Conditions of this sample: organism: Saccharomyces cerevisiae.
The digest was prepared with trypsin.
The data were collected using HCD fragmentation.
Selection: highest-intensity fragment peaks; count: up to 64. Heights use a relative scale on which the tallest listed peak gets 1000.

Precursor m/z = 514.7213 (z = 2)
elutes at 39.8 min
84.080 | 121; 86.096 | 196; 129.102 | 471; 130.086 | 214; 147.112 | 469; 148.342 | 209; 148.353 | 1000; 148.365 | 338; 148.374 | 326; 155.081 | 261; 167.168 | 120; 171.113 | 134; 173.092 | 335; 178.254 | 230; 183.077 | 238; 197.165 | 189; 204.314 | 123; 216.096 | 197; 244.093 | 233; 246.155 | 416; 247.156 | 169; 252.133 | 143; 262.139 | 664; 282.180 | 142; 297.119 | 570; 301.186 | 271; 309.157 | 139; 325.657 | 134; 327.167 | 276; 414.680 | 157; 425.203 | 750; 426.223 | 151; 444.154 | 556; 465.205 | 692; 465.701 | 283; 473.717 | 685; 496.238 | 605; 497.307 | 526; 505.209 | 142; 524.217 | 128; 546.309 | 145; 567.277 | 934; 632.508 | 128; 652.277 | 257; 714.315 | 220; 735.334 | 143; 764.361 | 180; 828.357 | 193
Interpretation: EANM(ox)AAYDK (99%)
Modified residues: oxidation on M4 | Elemental formula: C42H65N11O17S | Calculated mass: 1027.4281 Da | Explained intensity: 44% | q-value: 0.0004 | Order not fixed by the main ion series: E1-A2
Explained peaks: 567.277: y5; 425.203: y3; 262.139: y2; 496.238: y4; 297.119: b3-18; 444.154: b4-18; 129.102: y1-18; 147.112: y1; 173.092: a2; 183.077: b2-18; 714.315: y6; 130.086: y1-17; 828.357: y7; 764.361: y7-64; 414.680: y7^2+; 84.080: imm. K-17